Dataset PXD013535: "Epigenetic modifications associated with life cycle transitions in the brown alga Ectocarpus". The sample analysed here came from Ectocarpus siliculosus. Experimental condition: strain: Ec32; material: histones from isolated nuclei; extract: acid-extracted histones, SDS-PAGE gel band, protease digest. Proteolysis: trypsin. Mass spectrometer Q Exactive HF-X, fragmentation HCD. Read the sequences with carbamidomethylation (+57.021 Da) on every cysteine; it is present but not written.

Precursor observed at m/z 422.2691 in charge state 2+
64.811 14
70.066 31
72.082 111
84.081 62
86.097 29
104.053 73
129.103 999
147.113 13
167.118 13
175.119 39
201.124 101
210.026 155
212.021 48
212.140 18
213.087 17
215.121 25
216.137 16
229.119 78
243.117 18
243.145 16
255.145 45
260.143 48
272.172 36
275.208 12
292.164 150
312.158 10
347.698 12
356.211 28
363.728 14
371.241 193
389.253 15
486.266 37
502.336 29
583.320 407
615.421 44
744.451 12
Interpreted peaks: 147.113 [y1]; 275.208 [y2]; 389.253 [y3]; 502.336 [y4]; 615.421 [y5]; 229.119 [b2]; 129.103 [y1-H2O]; 371.241 [y3-H2O]; 363.728 [y6-H2O^2+]; 201.124 [a2]; 72.082 [imm. V]; 84.081 [imm. K-NH3]; 86.097 [imm. L/I]
Call: VEILNKK
Conf.: 99%
Lower-ranked matches: none found
Molecular formula: C38H70N10O11
Mass error: +1.3 ppm
Share of listed intensity explained: 57%
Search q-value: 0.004
From protein: Uncharacterized protein (Esi_0176_0063, D8LGT3)
Species: Ectocarpus siliculosus
Observed mass: 842.524 Da
Order not fixed by the main ion series: V1-E2